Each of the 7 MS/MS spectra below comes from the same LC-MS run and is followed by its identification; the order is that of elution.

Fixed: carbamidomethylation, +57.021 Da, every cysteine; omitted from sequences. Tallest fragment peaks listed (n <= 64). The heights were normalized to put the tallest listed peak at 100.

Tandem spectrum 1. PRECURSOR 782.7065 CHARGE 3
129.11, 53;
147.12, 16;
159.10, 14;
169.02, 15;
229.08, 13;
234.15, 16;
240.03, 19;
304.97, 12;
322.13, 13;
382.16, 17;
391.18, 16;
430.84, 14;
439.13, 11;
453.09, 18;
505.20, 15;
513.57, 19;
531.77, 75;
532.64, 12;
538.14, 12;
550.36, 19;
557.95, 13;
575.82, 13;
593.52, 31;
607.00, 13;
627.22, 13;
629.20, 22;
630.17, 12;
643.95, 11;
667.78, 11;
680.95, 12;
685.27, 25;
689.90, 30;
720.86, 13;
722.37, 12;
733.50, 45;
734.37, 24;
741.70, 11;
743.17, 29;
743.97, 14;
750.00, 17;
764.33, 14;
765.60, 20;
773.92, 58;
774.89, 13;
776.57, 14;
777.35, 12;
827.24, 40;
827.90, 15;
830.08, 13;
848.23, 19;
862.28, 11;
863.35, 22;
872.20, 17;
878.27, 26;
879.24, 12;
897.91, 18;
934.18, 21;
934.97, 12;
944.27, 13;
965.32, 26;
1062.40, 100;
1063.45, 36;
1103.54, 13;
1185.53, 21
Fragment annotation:
y1: 147.12
y2: 234.15
y5: 505.20
y9: 878.27
y10: 965.32
y11: 1062.40
y11(2+): 531.77
b6: 627.22
b11: 1185.53
b11(2+): 593.52
y1-H2O: 129.11
y9 13C: 879.24
y11 13C: 1063.45
Likeliest peptide: ANKPESNESLDVPSTSNAAEASK
Assignment confidence: confident, 99%
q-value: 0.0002; Residues the ladder does not order: A1-S6, N7-D11, T15-A18, A19-A21

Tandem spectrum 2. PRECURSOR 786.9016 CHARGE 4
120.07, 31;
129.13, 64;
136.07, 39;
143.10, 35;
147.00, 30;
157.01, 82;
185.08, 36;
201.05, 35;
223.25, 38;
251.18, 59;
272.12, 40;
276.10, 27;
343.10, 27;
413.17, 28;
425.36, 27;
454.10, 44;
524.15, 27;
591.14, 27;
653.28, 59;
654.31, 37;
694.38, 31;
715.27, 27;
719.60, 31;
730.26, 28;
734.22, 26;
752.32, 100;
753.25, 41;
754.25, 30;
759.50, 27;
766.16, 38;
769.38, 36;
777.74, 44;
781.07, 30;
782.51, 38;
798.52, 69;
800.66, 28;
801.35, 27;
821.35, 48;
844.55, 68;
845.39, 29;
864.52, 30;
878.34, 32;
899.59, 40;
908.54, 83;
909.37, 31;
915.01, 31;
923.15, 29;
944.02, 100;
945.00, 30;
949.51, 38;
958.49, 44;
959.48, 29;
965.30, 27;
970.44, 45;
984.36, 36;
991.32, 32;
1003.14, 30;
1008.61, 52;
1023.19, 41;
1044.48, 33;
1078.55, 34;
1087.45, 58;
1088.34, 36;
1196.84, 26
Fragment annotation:
y1: 147.00
y2: 276.10
y3: 413.17
y7: 821.35
y8: 984.36
y15(2+): 864.52
y17(2+): 970.44
y20(3+): 766.16
y21(2+): 1196.84
y21(3+): 798.52
b2: 251.18
b5: 524.15
b6: 653.28
b7: 752.32
b8(2+): 425.36
y1-H2O: 129.13
a2: 223.25
parent-H2O(4+): 782.51
immonium Y: 136.07
b7 13C: 753.25
Likeliest peptide: HLMAAEVPPMKPDVLITESTYGTHIHEK
Assignment confidence: probable, 90%
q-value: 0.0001; Residues the ladder does not order: H1-L2, M3-A5, P9-K11, P12-D13, V14-T20, G22-I25

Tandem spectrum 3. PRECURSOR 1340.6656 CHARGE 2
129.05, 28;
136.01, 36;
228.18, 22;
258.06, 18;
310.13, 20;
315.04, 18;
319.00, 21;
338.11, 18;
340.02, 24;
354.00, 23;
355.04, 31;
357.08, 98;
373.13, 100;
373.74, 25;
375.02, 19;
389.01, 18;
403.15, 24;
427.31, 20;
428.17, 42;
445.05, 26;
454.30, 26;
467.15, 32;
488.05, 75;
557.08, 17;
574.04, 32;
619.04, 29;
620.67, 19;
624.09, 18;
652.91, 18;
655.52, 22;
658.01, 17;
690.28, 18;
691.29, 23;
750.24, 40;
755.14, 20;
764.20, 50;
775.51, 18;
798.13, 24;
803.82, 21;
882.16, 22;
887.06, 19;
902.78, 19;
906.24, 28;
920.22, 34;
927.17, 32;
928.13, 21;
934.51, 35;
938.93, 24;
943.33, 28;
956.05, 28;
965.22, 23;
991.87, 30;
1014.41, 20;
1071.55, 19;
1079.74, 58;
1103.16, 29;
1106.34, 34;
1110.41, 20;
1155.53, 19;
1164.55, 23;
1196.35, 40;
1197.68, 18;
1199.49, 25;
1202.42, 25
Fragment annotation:
y3: 373.13
y4: 488.05
y6: 764.20
y9: 1106.34
b2: 228.18
b3: 357.08
b5: 619.04
b6: 690.28
y2-H2O: 258.06
b3-NH3: 340.02
a4: 428.17
immonium Y: 136.01
Likeliest peptide: VQEVYAQSVQEQNATLQYIDPTR
Assignment confidence: probable, 90%
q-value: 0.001; Residues the ladder does not order: V1-Q2, V4-Y5, Q7-A14, T15-Q17, Y18-I19, P21-R23

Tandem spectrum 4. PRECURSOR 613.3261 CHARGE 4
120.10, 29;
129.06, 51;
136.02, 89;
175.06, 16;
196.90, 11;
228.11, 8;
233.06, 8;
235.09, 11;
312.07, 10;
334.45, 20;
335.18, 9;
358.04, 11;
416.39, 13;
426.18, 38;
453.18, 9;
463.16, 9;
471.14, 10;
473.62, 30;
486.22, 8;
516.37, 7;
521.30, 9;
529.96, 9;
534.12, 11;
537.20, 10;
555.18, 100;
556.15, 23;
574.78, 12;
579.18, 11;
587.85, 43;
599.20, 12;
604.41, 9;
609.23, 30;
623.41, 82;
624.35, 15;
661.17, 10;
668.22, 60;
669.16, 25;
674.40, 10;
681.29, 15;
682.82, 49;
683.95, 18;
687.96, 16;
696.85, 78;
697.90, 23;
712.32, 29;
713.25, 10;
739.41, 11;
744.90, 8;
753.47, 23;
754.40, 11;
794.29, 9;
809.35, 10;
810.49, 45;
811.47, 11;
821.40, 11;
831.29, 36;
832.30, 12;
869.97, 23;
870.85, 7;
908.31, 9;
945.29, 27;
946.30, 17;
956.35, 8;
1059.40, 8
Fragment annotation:
y1: 175.06
y2: 312.07
y3: 426.18
y4: 555.18
y5: 668.22
y6: 831.29
y7: 945.29
y13(2+): 821.40
y14(2+): 869.97
b4: 486.22
b5: 599.20
b6: 712.32
b7: 809.35
b9: 1059.40
b10(2+): 587.85
b11(2+): 623.41
b12(2+): 696.85
b13(2+): 753.47
b14(2+): 810.49
y4-H2O: 537.20
b8(2+) or y7(2+): 473.62
immonium F: 120.10
immonium Y: 136.02
y4 13C: 556.15
y5 13C: 669.16
b6 13C: 713.25
y6 13C: 832.30
y7 13C: 946.30
Likeliest peptide: KLEDLLPHLDAFINYLENHR
Assignment confidence: confident, 99%
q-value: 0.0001; Residues the ladder does not order: K1-D4, H8-L9

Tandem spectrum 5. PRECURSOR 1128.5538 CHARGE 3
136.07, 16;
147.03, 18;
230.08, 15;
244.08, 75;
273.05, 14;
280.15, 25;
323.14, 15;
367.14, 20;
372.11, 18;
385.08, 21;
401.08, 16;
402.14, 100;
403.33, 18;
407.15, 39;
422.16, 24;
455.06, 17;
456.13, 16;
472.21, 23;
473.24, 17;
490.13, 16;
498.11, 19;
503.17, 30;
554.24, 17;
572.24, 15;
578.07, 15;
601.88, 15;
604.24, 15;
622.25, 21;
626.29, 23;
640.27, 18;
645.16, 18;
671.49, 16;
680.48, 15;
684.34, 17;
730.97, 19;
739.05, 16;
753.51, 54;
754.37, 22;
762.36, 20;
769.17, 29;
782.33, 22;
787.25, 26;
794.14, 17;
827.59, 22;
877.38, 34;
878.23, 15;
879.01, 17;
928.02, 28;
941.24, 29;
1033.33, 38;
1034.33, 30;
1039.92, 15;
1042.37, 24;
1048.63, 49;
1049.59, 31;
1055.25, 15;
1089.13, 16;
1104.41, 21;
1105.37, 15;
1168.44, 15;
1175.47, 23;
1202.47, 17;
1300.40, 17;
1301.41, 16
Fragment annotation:
y1: 147.03
y4: 402.14
y5: 503.17
y7: 645.16
y7(2+): 323.14
y11: 1033.33
y12: 1104.41
y13: 1175.47
b6: 684.34
b15(2+): 877.38
b16(2+): 928.02
b18(2+): 1048.63
y4-NH3: 385.08
immonium Y: 136.07
y4 13C: 403.33
y11 13C: 1034.33
y12 13C: 1105.37
Likeliest peptide: LPLSCLSWNTSTYMVTQLLAAGSDEAATPTGK
Assignment confidence: probable, 90%
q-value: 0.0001; Residues the ladder does not order: L1-L6, S7-V15, Q17-L18, G22-E25, P29-G31

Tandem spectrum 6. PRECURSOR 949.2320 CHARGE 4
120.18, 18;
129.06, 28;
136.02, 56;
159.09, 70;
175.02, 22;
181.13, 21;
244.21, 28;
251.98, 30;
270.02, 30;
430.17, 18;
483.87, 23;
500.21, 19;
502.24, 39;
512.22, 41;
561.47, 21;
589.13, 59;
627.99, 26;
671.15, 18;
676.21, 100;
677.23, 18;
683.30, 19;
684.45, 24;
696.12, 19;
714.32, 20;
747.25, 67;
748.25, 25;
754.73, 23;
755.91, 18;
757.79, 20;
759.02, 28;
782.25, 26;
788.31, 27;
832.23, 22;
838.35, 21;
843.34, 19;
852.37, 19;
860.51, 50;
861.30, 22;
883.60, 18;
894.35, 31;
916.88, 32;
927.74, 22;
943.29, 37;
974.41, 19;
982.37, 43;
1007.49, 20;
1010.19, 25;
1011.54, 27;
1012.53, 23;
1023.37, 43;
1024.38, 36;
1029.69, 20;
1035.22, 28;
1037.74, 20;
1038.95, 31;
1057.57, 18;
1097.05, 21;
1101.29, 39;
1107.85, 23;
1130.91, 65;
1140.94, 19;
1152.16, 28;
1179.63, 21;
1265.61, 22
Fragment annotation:
y1: 175.02
y5: 502.24
y6: 589.13
y7: 676.21
y8: 747.25
y9: 860.51
y10: 1023.37
y10(2+): 512.22
y12: 1265.61
y18(2+): 982.37
y20(2+): 1097.05
b18(2+): 1037.74
b19(2+): 1130.91
y9-NH3: 843.34
b7-NH3: 782.25
b8-H2O: 852.37
immonium F: 120.18
immonium Y: 136.02
immonium W: 159.09
y7 13C: 677.23
y8 13C: 748.25
Likeliest peptide: QISIQQTAFDVEKLDDELWPTALEYLASSQGAAR
Assignment confidence: probable, 90%
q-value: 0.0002; Residues the ladder does not order: Q1-L14, E17-L18, P20-A22, L23-E24, Q30-A33

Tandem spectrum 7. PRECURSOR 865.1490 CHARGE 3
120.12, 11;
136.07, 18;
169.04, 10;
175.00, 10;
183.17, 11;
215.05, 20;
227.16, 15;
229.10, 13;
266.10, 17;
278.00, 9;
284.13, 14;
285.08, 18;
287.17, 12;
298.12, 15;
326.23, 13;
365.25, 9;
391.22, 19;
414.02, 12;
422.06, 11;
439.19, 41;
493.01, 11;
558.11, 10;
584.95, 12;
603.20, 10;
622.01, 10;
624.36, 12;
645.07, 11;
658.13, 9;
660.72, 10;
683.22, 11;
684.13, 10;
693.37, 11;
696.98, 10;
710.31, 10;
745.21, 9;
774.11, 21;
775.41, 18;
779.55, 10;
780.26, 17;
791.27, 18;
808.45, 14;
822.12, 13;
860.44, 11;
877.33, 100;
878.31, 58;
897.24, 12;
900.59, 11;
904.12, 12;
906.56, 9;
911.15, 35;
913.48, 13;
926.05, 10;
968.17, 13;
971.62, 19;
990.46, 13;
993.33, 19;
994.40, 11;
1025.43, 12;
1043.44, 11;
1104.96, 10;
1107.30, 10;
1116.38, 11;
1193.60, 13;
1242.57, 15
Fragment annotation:
y1: 175.00
y6: 683.22
y7: 780.26
y8: 877.33
y8(2+): 439.19
y9: 990.46
y16(2+): 913.48
b2: 227.16
b11: 1242.57
b11(2+): 622.01
y8-NH3: 860.44
immonium Y: 136.07
y8 13C: 878.31
Likeliest peptide: ILLMLLAESEEYVVLPPPSPLNR
Assignment confidence: probable, 90%
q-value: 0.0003; Residues the ladder does not order: L3-A7, E8-E11, Y12-V14, P18-N22

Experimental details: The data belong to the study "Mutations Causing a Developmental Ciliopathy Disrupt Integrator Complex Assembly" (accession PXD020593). The study's record names Drosophila melanogaster and Homo sapiens. The sample: strain: S2. Peptides were generated by digestion with trypsin. Which instrument? Orbitrap Fusion. Fragments were measured at unit resolution, so match them within 0.5 m/z.